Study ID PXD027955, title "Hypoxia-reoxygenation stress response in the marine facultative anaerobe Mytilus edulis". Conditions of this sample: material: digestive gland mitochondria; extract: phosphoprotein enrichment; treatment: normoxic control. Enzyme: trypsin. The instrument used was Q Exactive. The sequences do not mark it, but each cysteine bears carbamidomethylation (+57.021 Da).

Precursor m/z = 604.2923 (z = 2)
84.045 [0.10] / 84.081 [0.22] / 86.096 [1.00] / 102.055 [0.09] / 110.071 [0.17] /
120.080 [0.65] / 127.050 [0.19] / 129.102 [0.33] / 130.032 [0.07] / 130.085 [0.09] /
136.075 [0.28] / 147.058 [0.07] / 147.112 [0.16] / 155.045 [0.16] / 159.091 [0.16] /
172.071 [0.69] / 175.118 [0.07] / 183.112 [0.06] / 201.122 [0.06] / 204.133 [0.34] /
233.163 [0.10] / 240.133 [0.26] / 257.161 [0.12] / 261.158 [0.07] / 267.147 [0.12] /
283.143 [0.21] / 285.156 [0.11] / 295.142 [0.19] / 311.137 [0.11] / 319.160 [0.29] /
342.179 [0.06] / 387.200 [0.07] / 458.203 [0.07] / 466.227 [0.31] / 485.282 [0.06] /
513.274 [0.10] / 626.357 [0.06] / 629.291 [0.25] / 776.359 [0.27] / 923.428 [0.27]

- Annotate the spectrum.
  147.11 = y1 +K, 204.13 = y2 +G, 319.16 = y3 +D, 466.23 = y4 +F, 629.29 = y5 +Y, 776.36 = y6 +F, 923.43 = y7 +F, 172.07 = b2 +GN, 285.16 = b3 +I, 129.10 = y1-H2O, 130.09 = y1-NH3, 155.05 = b2-NH3, 267.15 = b3-H2O, 257.16 = a3, 233.16 = int(IF-CO), 261.16 = int(IF), 283.14 = int(FY-CO), 295.14 = int(FF), 311.14 = int(FY), 458.20 = int(FFY), 84.08 = Imm-K-NH3, 86.10 = Imm-L/I, 120.08 = Imm-F, 136.08 = Imm-Y

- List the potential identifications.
  GNIFFYFDGK (0.99)

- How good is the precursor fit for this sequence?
  Referenced to the computed m/z of 604.2928, the error is -0.8 ppm.

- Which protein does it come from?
  Uncharacterized protein (MEDL_56639, A0A8S3UQH6), residues 136 to 145.